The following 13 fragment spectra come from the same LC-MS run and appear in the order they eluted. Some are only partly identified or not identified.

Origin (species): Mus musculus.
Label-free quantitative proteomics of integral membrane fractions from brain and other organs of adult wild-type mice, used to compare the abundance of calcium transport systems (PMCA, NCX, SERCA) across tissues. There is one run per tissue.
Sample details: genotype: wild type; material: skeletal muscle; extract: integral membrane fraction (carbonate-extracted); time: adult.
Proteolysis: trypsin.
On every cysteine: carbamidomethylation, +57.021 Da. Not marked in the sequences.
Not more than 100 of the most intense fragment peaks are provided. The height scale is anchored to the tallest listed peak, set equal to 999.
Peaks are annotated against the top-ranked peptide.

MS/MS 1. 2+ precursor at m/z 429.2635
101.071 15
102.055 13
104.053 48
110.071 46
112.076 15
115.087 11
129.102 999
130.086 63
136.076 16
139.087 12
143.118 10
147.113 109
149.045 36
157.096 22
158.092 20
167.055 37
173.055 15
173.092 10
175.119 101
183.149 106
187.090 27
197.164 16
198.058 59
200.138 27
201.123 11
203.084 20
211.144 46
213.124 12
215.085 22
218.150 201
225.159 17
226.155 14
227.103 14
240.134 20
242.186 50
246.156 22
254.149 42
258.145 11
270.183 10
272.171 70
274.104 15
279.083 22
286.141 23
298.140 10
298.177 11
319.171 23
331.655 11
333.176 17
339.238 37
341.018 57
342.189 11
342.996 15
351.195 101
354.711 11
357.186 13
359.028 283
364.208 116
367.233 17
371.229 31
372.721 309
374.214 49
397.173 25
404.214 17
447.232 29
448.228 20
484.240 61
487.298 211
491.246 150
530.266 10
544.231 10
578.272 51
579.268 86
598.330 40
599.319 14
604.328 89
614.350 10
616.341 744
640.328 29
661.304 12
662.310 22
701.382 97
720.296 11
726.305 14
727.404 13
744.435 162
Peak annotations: {"101.071": "imm. Q", "102.055": "imm. E", "158.092": "y1-NH3", "175.119": "y1", "225.159": "b2-NH3", "242.186": "b2", "246.156": "y2", "298.177": "b5-NH3 2+", "357.186": "y3-NH3", "364.208": "y6-NH3 2+", "371.229": "b3", "372.721": "y6 2+", "374.214": "y3", "487.298": "y4", "598.330": "y5-H2O", "599.319": "y5-NH3", "616.341": "y5", "727.404": "y6-NH3", "744.435": "y6"}
First choice: IKELQAR
Confidence: low, 45%
Competing matches: LKELQAR - low, 45%
The I/L forms fit the peaks equally well.

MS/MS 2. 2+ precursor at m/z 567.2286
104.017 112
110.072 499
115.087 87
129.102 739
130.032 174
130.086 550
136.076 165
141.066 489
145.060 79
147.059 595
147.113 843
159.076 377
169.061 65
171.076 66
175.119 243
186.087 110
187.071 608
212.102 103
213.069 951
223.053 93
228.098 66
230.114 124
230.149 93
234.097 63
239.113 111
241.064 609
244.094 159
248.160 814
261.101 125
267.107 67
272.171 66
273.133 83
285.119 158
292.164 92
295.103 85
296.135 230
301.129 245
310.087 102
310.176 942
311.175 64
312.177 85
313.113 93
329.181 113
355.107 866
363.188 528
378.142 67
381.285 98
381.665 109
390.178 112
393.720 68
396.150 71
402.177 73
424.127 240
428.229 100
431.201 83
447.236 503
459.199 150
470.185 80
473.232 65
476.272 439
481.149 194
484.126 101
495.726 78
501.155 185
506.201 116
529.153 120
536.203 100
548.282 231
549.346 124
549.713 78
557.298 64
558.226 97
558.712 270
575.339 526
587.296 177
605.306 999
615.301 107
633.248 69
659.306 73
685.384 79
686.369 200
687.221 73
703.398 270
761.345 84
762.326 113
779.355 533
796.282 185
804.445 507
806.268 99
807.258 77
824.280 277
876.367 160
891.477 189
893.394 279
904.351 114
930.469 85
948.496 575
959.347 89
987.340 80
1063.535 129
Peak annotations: none made
First choice: none found
Part of the spectrum fits: ADGSTQVIDTK, charge 2, m/z 567.79; its peaks: y1 147.113, b2 187.071, b3 244.094, y2 248.160, y3 363.188, y4 476.272, y5 575.339, y6 703.398, y7 804.445, y8 891.477, y9 948.496

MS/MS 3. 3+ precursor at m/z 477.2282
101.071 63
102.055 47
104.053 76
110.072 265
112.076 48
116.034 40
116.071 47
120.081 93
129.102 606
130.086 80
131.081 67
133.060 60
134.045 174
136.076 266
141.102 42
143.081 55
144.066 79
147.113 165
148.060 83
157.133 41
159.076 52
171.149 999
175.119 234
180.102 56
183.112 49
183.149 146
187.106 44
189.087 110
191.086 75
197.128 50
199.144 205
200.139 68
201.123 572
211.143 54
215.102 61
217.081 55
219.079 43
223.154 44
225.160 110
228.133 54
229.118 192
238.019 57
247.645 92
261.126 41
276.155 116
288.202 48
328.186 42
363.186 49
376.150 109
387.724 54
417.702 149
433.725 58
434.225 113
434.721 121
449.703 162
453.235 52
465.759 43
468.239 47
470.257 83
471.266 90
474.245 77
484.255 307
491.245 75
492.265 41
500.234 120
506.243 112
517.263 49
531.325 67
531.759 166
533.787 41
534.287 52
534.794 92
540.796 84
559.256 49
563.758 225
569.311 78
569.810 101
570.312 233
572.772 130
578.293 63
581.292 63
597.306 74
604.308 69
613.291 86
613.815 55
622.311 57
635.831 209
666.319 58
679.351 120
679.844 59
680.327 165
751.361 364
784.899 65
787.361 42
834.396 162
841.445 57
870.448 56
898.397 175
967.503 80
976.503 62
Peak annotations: none made
First choice: not identified

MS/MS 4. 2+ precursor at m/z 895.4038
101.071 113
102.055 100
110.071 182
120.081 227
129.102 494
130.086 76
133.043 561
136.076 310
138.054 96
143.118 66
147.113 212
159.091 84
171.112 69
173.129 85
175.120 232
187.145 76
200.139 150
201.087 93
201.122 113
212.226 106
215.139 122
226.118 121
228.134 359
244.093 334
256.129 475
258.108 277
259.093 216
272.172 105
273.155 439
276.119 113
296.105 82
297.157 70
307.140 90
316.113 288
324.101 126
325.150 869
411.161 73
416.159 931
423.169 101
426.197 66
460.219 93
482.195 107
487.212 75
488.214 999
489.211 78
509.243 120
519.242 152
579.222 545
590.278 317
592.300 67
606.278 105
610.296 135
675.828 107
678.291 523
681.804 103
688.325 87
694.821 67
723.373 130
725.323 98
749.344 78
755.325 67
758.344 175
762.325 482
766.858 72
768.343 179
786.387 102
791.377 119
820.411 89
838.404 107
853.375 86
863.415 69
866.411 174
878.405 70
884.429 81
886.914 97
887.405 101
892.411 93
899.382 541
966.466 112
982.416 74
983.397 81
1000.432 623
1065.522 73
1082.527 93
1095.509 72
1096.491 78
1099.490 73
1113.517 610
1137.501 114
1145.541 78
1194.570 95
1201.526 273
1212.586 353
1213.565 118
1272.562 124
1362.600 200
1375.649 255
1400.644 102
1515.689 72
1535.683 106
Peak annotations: none made
First choice: no confident match

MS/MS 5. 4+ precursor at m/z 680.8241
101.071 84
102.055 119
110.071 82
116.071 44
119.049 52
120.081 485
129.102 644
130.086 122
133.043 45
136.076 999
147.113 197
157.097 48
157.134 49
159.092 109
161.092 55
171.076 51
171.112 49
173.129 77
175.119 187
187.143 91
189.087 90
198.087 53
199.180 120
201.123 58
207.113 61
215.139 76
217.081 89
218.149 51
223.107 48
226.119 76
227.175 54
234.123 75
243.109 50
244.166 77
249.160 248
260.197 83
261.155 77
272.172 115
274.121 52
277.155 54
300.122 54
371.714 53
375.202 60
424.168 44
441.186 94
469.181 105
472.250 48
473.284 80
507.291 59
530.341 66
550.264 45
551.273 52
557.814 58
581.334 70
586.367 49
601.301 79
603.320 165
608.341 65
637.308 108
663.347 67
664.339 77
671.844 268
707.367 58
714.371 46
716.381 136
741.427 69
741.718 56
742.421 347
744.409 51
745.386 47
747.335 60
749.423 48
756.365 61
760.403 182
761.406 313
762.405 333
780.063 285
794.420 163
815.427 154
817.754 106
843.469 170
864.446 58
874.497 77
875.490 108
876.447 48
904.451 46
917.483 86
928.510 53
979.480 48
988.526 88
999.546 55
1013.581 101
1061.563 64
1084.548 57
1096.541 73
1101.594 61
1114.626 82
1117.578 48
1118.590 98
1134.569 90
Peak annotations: none made
First choice: unassigned

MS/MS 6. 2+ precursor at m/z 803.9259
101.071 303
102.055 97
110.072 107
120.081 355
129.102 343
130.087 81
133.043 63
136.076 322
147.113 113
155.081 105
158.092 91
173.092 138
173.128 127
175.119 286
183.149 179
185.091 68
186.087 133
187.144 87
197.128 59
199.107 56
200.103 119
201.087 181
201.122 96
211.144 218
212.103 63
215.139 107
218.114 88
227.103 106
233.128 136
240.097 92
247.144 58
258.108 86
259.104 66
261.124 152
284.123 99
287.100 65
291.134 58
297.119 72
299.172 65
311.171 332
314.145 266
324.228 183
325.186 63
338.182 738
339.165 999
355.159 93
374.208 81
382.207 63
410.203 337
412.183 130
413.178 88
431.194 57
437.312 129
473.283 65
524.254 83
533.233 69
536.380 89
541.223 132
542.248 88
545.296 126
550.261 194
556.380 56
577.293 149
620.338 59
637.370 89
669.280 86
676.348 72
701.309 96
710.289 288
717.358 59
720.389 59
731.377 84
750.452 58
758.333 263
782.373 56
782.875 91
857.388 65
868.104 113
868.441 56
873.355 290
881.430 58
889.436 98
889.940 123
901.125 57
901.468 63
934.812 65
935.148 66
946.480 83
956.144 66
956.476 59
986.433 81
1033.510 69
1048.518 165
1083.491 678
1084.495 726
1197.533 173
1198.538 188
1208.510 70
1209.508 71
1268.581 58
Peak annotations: {"101.071": "imm. Q", "102.055": "imm. E", "158.092": "a2", "186.087": "b2", "200.103": "y2-H2O", "201.087": "y2-NH3", "218.114": "y2", "297.119": "b3-NH3", "314.145": "b3", "620.338": "b6-NH3", "637.370": "b6", "701.309": "y6", "750.452": "b7", "758.333": "y7", "857.388": "y8"}
First choice: NAQPLLLVGPEQEQA
Confidence: high, 90%
Competing matches: none
Mass error: +0.6 ppm; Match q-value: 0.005; Residues the ladder does not order: N1-A2, P4-L6, P10-E13, Q14-A15

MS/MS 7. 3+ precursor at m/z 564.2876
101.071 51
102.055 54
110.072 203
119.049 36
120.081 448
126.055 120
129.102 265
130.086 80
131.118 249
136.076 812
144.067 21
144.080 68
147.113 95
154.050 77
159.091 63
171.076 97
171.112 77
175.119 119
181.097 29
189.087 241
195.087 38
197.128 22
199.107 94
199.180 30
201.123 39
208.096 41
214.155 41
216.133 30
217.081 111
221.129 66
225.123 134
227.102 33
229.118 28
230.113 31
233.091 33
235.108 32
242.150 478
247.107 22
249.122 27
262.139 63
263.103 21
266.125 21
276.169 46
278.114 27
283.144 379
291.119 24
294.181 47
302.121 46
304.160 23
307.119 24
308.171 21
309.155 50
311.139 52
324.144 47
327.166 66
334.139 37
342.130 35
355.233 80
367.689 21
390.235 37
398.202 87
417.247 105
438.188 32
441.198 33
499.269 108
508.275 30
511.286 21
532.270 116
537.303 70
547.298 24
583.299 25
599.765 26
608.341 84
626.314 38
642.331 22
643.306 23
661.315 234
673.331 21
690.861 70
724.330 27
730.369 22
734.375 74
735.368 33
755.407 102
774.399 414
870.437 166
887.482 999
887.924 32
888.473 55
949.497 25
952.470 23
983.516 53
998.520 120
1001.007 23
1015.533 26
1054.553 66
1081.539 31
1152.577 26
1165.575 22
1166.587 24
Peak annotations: none made
First choice: no reliable match
Part of the spectrum fits: LQLLEDLER, charge 2, m/z 564.82; its peaks: y1 175.119, b2 242.150, y2 304.160, b3 355.233, y3 417.247, y4 532.270, y5 661.315, y6 774.399, y7 887.482

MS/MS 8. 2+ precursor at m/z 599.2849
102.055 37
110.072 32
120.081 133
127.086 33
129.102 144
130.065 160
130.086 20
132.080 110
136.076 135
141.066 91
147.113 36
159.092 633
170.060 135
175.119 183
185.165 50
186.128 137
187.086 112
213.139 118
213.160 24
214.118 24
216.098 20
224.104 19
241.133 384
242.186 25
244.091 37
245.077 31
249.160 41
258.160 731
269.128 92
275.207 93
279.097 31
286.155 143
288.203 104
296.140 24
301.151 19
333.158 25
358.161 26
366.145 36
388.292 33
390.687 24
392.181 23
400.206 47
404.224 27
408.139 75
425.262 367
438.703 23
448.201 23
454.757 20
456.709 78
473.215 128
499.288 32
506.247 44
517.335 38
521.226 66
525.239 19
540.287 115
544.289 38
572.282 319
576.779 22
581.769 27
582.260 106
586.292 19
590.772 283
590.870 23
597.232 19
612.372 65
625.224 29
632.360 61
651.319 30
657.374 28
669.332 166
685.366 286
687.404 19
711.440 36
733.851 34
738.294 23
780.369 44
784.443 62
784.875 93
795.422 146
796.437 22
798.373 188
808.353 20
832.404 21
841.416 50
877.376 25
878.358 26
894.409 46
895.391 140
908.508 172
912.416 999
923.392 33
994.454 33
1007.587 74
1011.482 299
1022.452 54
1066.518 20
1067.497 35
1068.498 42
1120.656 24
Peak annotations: none made
First choice: unknown
Part of the spectrum fits: KGDVVIVLTGWRPGSGFTNTMR, charge 4, m/z 598.57; its peaks: y1 175.119, b3 301.151, b5 499.288, b6 612.372, b7 711.440, y10 1067.497

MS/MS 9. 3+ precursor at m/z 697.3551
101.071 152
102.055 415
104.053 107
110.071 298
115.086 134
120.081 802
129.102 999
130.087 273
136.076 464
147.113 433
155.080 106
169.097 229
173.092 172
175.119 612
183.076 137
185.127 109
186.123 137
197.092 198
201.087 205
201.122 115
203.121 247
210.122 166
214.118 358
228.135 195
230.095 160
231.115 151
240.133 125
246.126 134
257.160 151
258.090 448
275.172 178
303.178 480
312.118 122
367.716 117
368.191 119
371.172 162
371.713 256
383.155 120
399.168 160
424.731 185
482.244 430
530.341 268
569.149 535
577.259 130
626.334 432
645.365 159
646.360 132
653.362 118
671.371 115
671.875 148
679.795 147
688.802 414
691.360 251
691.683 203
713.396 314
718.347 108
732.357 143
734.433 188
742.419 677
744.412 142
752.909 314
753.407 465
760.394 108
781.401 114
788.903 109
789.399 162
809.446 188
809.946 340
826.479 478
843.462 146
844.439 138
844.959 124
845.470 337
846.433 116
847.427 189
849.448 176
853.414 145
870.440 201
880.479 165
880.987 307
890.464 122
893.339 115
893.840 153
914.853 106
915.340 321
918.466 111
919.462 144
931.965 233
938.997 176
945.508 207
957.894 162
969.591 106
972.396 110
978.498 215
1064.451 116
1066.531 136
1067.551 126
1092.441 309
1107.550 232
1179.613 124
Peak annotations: none made
First choice: unknown

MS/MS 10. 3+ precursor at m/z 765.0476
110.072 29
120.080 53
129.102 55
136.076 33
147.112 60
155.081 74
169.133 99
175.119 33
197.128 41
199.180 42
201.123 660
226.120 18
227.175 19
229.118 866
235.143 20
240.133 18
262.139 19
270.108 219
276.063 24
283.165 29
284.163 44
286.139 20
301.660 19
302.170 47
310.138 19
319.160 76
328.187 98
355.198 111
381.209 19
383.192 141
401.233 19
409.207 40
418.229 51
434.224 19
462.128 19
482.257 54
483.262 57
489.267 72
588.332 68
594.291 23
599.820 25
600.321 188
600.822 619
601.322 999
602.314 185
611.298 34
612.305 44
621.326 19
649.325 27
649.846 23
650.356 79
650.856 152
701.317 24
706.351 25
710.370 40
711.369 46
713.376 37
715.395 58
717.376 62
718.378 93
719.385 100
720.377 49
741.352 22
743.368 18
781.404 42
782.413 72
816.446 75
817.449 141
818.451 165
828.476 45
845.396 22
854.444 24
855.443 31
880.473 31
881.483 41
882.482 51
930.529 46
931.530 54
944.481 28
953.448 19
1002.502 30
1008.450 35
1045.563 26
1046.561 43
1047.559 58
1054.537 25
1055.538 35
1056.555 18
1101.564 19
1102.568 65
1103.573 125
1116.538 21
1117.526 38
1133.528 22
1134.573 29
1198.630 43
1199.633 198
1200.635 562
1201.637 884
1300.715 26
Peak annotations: none made
First choice: no reliable match

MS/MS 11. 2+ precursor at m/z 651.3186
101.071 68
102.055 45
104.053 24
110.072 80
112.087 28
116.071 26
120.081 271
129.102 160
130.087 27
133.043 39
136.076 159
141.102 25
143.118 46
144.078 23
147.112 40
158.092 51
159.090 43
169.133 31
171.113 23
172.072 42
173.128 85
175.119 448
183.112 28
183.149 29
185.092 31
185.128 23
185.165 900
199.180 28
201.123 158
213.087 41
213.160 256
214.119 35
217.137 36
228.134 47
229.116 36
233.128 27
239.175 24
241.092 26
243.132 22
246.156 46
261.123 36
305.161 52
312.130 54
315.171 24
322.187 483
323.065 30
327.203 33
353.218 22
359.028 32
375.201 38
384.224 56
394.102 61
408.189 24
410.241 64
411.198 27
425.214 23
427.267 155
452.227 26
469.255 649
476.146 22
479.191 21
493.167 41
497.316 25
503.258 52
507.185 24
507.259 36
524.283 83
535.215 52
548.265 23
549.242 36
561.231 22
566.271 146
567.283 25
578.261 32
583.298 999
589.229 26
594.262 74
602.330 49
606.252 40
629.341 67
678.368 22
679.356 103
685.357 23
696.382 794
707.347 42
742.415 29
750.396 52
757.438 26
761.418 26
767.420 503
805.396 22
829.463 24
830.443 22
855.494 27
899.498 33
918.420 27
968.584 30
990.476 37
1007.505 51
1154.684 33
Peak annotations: none made
First choice: no confident match

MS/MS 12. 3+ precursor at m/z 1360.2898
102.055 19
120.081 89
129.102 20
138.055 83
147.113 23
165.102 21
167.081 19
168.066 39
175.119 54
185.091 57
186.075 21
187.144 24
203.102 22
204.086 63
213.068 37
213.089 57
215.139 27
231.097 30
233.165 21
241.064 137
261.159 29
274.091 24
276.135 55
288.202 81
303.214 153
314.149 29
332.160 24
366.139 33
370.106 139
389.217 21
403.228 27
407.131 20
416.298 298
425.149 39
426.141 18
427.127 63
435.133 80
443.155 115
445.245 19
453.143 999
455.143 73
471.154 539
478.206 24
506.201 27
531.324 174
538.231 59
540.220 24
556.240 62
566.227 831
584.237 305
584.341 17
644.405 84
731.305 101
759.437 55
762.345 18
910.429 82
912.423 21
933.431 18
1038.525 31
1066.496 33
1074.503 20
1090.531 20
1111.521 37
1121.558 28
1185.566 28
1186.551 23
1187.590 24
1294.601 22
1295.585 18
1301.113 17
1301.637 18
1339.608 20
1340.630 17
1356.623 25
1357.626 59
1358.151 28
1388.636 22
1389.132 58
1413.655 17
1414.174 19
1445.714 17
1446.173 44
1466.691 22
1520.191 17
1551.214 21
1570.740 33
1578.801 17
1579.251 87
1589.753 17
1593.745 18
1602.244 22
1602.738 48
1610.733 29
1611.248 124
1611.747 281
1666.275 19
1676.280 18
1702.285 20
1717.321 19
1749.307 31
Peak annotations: none made
First choice: no reliable match

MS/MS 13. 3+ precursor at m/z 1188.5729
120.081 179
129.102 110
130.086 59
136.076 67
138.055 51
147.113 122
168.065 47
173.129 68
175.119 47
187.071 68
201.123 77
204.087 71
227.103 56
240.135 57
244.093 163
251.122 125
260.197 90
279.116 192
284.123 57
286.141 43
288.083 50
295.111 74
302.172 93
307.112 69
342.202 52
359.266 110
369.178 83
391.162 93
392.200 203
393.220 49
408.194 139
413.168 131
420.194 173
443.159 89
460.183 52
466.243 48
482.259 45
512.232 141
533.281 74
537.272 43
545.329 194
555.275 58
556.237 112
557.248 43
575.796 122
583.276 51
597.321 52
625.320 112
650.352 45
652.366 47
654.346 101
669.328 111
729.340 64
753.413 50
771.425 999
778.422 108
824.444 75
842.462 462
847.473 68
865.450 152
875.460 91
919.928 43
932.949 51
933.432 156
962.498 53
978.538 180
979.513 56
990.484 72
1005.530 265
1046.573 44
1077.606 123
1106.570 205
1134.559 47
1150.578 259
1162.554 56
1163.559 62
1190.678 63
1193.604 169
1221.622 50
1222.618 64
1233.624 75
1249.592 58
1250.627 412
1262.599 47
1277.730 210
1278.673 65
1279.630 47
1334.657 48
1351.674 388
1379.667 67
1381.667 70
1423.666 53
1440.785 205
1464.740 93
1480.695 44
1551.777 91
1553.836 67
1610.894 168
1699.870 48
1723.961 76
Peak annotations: none made
First choice: no peptide assigned